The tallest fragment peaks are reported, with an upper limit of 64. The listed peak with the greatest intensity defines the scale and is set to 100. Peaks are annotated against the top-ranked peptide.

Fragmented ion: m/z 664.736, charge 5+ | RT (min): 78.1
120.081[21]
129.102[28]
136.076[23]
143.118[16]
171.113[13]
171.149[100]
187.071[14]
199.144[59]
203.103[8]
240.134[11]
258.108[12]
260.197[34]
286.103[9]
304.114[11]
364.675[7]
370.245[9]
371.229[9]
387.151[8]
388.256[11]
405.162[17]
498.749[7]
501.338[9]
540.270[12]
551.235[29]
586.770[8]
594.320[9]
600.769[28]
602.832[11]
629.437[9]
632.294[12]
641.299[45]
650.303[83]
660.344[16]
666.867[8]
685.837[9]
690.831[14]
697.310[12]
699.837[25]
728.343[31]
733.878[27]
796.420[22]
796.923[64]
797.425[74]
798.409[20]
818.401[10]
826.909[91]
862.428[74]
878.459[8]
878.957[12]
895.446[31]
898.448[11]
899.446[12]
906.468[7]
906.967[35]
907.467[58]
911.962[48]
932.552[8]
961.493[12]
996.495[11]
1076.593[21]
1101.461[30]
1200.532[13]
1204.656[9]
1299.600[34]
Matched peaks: 260.20 is y2, 388.26 is y3, 501.34 is y4, 629.44 is y5, 1076.59 is y10, 1204.66 is y11, 602.83 is y11++, 660.34 is y12++, 733.88 is y13++, 826.91 is y15++, 862.43 is y16++, 911.96 is y17++, 961.49 is y18++, 199.14 is b2, 371.23 is b4, 895.45 is b9, 996.50 is b10, 498.75 is b10++, 1299.60 is b13, 650.30 is b13++, 699.84 is b14++, 370.25 is y3-H2O, 594.32 is y11-NH3++, 818.40 is y15-NH3++, 540.27 is b11-H2O++, 641.30 is b13-H2O++, 690.83 is b14-H2O++, 171.15 is a2, 143.12 is internal VA-CO, 171.11 is internal VA, 187.07 is internal GE, 203.10 is internal TT, 258.11 is internal AGE, 286.10 is internal TSD-H2O, 304.11 is internal TSD, 405.16 is internal TTSD, 120.08 is imm(F)
Leading candidate: VVTAAHC(cam)GVTTSDVVVAGEFDQGSSSEKIQKL
Probability correct: 99%
PTMs: carbamidomethylation on C7; Elemental formula: C141H231N39O51S; Monoisotopic mass: 3318.6402 Da; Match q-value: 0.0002; Protein match: Chymotrypsinogen A (P00766); Residues: 52-83; Neutral mass: 3318.644 Da

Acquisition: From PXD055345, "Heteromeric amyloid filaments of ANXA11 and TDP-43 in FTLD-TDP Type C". Sample: Homo sapiens. Proteolysis: chymotrypsin. Instrument: Q Exactive Plus (fragmentation by HCD).